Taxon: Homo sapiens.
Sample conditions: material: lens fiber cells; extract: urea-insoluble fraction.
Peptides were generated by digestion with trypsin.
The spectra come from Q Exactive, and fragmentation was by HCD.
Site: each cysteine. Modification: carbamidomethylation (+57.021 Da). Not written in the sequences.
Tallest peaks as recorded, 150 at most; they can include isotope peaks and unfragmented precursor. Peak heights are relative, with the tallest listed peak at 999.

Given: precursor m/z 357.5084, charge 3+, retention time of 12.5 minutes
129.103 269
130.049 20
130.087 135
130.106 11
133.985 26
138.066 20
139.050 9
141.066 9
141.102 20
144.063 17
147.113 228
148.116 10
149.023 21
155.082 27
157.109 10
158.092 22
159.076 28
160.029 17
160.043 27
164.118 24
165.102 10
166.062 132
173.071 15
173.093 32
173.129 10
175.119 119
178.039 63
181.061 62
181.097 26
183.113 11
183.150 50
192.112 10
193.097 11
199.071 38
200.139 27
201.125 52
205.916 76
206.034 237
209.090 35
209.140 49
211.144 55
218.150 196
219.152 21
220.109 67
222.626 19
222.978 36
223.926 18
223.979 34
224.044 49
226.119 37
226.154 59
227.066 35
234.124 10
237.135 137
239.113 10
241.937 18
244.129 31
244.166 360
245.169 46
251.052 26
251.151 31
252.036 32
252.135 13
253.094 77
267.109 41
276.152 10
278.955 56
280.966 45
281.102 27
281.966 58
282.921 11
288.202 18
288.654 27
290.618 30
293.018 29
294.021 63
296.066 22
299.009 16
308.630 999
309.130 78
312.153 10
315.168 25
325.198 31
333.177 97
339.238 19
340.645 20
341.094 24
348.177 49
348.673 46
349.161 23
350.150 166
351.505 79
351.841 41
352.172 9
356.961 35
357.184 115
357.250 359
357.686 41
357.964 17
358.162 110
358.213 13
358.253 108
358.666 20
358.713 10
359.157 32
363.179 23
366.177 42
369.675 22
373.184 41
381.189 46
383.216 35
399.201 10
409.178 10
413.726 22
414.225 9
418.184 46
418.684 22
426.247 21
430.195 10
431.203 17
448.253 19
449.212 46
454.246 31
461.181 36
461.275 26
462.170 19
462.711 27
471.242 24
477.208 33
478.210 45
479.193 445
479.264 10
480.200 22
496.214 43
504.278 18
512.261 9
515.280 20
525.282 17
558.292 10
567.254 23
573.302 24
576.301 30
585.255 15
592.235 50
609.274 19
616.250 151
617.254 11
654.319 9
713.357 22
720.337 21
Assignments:
| m/z | ion |
|---|---|
| 147.113 | y1 |
| 218.150 | y2 |
| 333.177 | y3 |
| 461.275 | y4 |
| 576.301 | y5 |
| 288.654 | y5 2+ |
| 713.357 | y6 |
| 413.726 | y7 2+ |
| 276.152 | y7 3+ |
| 471.242 | y8 2+ |
| 369.675 | b6 2+ |
| 462.711 | b8 2+ |
| 129.103 | y1-H2O |
| 130.087 | y1-NH3 |
| 200.139 | y2-H2O |
| 201.125 | y2-NH3 |
| 315.168 | y3-H2O |
| 222.626 | y4-NH3 2+ |
| 558.292 | y5-H2O |
| 348.177 | y6-H2O 2+ |
| 348.673 | y6-NH3 2+ |
| 227.066 | b2-H2O |
| 477.208 | b4-H2O |
| 592.235 | b5-H2O |
| 720.337 | b6-H2O |
| 418.184 | b7-H2O 2+ |
| 351.505 | precursor-H2O 3+ |
| 130.106 | y1-H2O iso1 |
| 148.116 | y1 iso1 |
| 219.152 | y2 iso1 |
| 351.841 | precursor-H2O 3+ iso1 |
| 414.225 | y7 2+ iso1 |
| 418.684 | b7-H2O 2+ iso1 |
Best hit: EDIHDKN(deam)AK
Probability: 99%
Also possible: none in contention
Calculated mass: 1069.5040 Da | Cleavages seen: 8 of 8 | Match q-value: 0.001 | Species: Homo sapiens | Measured neutral mass: 1069.503 Da | Stretches of unproven order: none